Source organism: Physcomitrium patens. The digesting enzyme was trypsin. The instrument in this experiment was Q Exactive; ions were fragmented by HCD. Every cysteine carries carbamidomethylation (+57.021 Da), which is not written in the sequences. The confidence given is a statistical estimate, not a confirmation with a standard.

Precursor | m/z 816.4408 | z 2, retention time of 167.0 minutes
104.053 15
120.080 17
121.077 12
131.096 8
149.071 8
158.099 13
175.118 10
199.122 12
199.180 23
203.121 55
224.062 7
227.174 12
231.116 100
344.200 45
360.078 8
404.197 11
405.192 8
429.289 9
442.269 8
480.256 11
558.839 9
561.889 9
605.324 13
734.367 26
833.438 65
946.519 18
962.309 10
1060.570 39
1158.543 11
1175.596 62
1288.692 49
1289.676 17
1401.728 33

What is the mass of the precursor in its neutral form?
The m/z less the proton mass (1.00728), all multiplied by 2, is 1630.867 Da.

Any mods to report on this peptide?
No modification to report.

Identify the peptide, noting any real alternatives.
MVLIDNIVEETSLR (very strong)

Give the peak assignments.
104.053: M immonium, 175.118: y1, 199.180: int(LI-CO), 203.121: a2, 227.174: int(LI), 231.116: b2, 344.200: b3, 605.324: y5, 734.367: y6, 833.438: y7, 946.519: y8, 1060.570: y9, 1175.596: y10

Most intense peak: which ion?
What appears at m/z 231.116 is b2, namely the first 2 residues (MV), charge 1+.

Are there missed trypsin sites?
No, none.

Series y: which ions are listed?
y1, y5, y6, y7, y8, y9 and y10.

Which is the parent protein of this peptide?
Uncharacterized protein (LOC112292110, A9SNX1), residues 28 to 41.